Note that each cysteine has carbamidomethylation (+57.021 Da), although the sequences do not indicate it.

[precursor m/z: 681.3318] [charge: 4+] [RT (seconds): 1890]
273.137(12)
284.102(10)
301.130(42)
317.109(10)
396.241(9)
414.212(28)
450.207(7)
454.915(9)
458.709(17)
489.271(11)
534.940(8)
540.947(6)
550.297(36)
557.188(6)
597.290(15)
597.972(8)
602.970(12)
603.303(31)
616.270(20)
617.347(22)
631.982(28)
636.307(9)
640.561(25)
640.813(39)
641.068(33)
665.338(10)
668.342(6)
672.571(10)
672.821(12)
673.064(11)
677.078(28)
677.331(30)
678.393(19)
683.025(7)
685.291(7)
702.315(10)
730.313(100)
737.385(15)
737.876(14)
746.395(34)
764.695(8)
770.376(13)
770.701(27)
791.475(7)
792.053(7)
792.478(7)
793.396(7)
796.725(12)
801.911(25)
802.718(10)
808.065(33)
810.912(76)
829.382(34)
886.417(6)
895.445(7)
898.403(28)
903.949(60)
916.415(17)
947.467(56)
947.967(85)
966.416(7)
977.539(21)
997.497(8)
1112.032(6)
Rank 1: YHLSDNVSWEEEKQGELKEVFR (confident, 99%)
Mods: none
Elemental formula: C121H180N32O40
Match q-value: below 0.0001
Residues whose order the peaks leave open: S4-D5, K13-Q14, G15-E16, E19-R22
What each peak is: 273.137 a2 | 301.130 b2 | 317.109 internal SDN | 396.241 y6^2 | 414.212 b3 | 454.915 y11^3 | 458.709 b8^2 | 489.271 y8^2 | 540.947 y13^3 | 550.297 y4 | 602.970 y14^3 | 616.270 b5 | 617.347 y10^2 | 631.982 y15^3 | 640.561 y21^4 | 640.813 y21^4 iso1 | 641.068 y21^4 iso2 | 677.078 p-NH3^4 | 677.331 p-NH3^4 iso1 | 678.393 y5 | 702.315 a6 | 730.313 b6 | 737.385 y12-H2O^2 | 737.876 y12-NH3^2 | 746.395 y12^2 | 770.376 y19^3 | 791.475 y6 | 801.911 y13-H2O^2 | 808.065 y20^3 | 810.912 y13^2 | 829.382 b7 | 895.445 y14-NH3^2 | 898.403 b8-H2O | 903.949 y14^2 | 916.415 b8 | 947.467 y15^2 | 947.967 y15^2 iso1 | 966.416 b16^2 | 977.539 y8

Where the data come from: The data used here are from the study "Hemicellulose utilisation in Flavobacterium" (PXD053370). Taxon: Flavobacterium sp. F52. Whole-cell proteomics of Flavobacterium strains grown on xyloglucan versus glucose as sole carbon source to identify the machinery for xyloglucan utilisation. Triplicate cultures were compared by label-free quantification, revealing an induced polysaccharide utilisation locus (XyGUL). Experimental condition: strain: DSM2064 (UW101); material: whole cells; medium: minimal A medium with glucose. Cleaved with trypsin. Instrument for these spectra: Orbitrap Fusion.